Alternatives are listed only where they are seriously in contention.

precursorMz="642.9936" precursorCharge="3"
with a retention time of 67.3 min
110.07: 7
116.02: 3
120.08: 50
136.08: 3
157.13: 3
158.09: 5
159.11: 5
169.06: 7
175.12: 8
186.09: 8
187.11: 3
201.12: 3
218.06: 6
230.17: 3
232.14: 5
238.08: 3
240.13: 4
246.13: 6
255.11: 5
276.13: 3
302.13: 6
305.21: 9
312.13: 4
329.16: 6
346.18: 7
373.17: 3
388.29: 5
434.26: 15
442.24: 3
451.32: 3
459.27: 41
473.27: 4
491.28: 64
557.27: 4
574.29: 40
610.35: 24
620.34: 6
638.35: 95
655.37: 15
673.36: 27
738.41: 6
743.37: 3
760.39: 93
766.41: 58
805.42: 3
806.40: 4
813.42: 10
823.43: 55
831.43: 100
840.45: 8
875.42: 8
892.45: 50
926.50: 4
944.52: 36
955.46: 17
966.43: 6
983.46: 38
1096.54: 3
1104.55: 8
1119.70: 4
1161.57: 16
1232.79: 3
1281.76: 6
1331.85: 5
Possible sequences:
#1 [+304.2071]-EGFQGC[+57.0215]LASVDLNGR	0.99
Modified residues: a TMTpro tag on the N-terminus and carbamidomethylation on C6; Formula: C75[13C]7H132N22[15N]2O27S; Calculated mass: 1925.9590 Da; Share of listed intensity explained: 85%; Bond coverage: 14 of 14; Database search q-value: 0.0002; Precursor neutral mass: 1925.959 Da
Explained peaks: 120.08 is imm. F, 158.09 is y1-NH3, 159.11 is int. SV-CO, 175.12 is y1, 186.09 is int. QG, 187.11 is int. SV, 218.06 is int. GC[+57.0215], 232.14 is y2, 276.13 is int. FQ, 302.13 is int. SVD, 305.21 is whole tag, 329.16 is y3-NH3, 346.18 is y3, 373.17 is int. ASVD, 434.26 is b1, 442.24 is y4-NH3, 459.27 is y4, 473.27 is b2-H2O, 491.28 is b2, 557.27 is y5-NH3, 574.29 is y5, 610.35 is a3, 620.34 is b3-H2O, 638.35 is b3, 673.36 is y6, 738.41 is a4, 743.37 is y7-NH3, 760.39 is y7, 766.41 is b4, 805.42 is b5-H2O, 806.40 is b5-NH3, 813.42 is y8-H2O, 823.43 is b5, 831.43 is y8, 926.50 is y9-H2O, 944.52 is y9, 955.46 is a6, 966.43 is b6-NH3, 983.46 is b6, 1096.54 is b7, 1104.55 is y10, 1161.57 is y11

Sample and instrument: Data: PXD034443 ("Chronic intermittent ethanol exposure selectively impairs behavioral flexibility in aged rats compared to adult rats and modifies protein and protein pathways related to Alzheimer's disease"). This sample is of Rattus norvegicus origin. Conditions of this sample: material: hippocampus; time: young adult (8 weeks old at start); tmt mix: ethanol gavage and water gavage rats; fraction: 22. Digestion protease: trypsin. The instrument was Q Exactive HF.